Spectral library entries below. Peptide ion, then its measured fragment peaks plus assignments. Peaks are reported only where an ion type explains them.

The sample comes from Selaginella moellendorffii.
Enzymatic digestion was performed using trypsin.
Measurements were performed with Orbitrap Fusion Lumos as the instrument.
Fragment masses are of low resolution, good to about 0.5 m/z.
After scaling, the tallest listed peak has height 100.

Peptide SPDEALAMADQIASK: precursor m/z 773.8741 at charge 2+
mz 585.49 abund 15 a6
mz 595.44 abund 17 b6-H2O
mz 613.49 abund 30 b6
mz 661.54 abund 32 y6
mz 684.56 abund 44 b7
mz 730.75 abund 20 y14++
mz 732.60 abund 53 y7
mz 733.52 abund 22 y7 M+1
mz 765.15 abund 77 precursor-H2O++
mz 815.59 abund 29 b8
mz 863.61 abund 86 y8
mz 864.64 abund 25 y8 M+1
mz 886.66 abund 22 b9
mz 934.63 abund 100 y9
mz 935.73 abund 34 y9 M+1
mz 1001.55 abund 15 b10
mz 1047.72 abund 57 y10
mz 1048.71 abund 22 y10 M+1
mz 1118.83 abund 22 y11
mz 1119.75 abund 12 y11 M+1
mz 1242.87 abund 19 b12
mz 1243.82 abund 12 b12 M+1
Match probability: 99%

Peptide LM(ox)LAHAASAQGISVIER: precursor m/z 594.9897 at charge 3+
mz 417.41 abund 30 y3
mz 506.00 abund 63 b10++
mz 516.45 abund 25 y4
mz 534.54 abund 71 b11++
mz 582.18 abund 61 b12-H2O++
mz 603.49 abund 100 y5
mz 604.52 abund 25 y5 M+1
mz 625.53 abund 20 a6 or b13-H2O++
mz 634.50 abund 21 b13++
mz 716.71 abund 28 y6
mz 724.60 abund 13 b7
mz 762.27 abund 14 y15++
mz 773.63 abund 70 y7
mz 774.54 abund 35 y7 M+1
mz 835.77 abund 22 y16++
Match probability: 99%

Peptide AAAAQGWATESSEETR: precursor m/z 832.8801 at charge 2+
mz 589.51 abund 100 y10-H2O++
mz 621.35 abund 3 y5
mz 639.47 abund 4 b7-NH3
mz 656.50 abund 7 b7
mz 708.51 abund 13 y6
mz 726.66 abund 9 y13++
mz 797.59 abund 6 y15++
mz 824.23 abund 17 precursor-H2O++
mz 938.63 abund 10 y8
mz 939.63 abund 12 b10-H2O
mz 957.46 abund 6 b10
mz 1009.69 abund 16 y9
mz 1010.68 abund 11 y9 M+1
mz 1044.77 abund 4 b11
mz 1195.83 abund 8 y10
mz 1196.81 abund 6 y10 M+1
mz 1252.74 abund 13 y11
mz 1380.89 abund 3 y12
Match probability: 99%